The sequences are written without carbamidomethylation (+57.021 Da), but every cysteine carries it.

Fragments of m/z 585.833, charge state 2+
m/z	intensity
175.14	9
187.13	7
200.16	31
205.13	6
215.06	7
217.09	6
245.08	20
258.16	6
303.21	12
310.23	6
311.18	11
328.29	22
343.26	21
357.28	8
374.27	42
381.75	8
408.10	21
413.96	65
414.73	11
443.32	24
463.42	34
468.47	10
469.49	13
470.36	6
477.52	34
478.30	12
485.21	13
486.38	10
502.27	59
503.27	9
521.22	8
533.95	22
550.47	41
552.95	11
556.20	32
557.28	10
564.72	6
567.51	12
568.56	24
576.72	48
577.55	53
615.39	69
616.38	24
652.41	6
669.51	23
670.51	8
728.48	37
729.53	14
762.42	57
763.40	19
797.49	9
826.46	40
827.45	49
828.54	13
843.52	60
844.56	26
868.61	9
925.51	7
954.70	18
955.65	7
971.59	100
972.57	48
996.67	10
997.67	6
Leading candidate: AKQDLLQAQR
Assignment confidence: firm
Modifications: none
Molecular formula: C49H87N17O16
Intensity explained: 53%
Bonds covered: 9 of 9
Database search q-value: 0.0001
From protein: Uncharacterized protein (Tb05.45E22.694, Q57Z12)
Position in protein: 66-75
Measured neutral mass: 1169.651 Da
Order taken from the database: none
Assignments:
y8	971.59
y5	615.39
y7	843.52
y4	502.27
p-H2O++	576.72
y8 isotope	972.57
y3	374.27
y9++	550.47
y6	728.48
b2	200.16
y7 isotope	844.56
b4	443.32
y5 isotope	616.38
b6	669.51
b3	328.29
y6 isotope	729.53
y4-NH3	485.21
y2	303.21
b3-NH3	311.18
b9	996.67
y4 isotope	503.27
b8	868.61
y1	175.14
b7	797.49
b6 isotope	670.51
y3-NH3	357.28
b3-H2O	310.23
b9 isotope	997.67
b6-NH3	652.41

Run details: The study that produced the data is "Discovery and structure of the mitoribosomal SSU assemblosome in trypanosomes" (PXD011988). Species: Trypanosoma brucei brucei TREU927. Sample conditions: strain: TREU927; material: affinity-purified mitoribosomal small subunit assembly intermediate. Protein digestion was performed with trypsin. Mass spectrometer: LTQ Orbitrap Elite. Fragment tolerance: 0.5 m/z.